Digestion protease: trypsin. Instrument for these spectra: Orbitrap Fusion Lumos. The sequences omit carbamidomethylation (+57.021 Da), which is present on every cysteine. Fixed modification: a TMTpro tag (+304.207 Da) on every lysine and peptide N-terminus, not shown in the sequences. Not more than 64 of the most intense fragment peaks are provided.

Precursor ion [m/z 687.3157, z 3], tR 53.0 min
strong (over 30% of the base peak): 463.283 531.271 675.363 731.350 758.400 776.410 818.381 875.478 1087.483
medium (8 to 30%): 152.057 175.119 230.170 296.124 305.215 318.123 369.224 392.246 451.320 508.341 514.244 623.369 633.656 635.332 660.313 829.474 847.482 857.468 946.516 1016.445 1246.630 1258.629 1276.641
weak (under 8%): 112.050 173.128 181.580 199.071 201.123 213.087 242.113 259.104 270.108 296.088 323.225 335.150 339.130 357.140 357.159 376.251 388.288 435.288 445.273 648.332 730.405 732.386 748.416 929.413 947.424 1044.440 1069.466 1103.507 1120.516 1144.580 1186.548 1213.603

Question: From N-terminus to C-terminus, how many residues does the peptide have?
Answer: The peptide has 16 residues.

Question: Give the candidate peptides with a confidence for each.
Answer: SAPDTVAS(+79.97)ESAEPVCR (99%)

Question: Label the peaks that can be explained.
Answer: 173.13 internal-TV-CO; 175.12 y1; 201.12 internal-TV; 213.09 internal-PD; 305.22 intact tag; 318.12 y2-NH3; 335.15 y2; 357.16 internal-PVC; 392.25 b1; 435.29 a2; 445.27 b2-H2O; 463.28 b2; 514.24 y4-NH3; 531.27 y4; 660.31 y5; 675.36 b4; 731.35 y6; 748.42 a5; 758.40 b5-H2O; 776.41 b5; 818.38 y7; 847.48 a6; 857.47 b6-H2O; 875.48 b6; 929.41 y8-H2O; 946.52 b7; 947.42 y8; 1016.45 y9-H3PO4; 1087.48 y10-H3PO4; 1144.58 b9-H3PO4; 1186.55 y11-H3PO4

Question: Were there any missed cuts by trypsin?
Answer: No site was missed.

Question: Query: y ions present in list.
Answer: y1, y2, y4, y5, y6, y7 and y8.

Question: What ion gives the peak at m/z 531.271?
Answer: The identity of the m/z 531.271 peak is y4: the last 4 residues (PVCR), charge 1+.

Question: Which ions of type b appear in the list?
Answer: b1, b2, b4, b5, b6 and b7.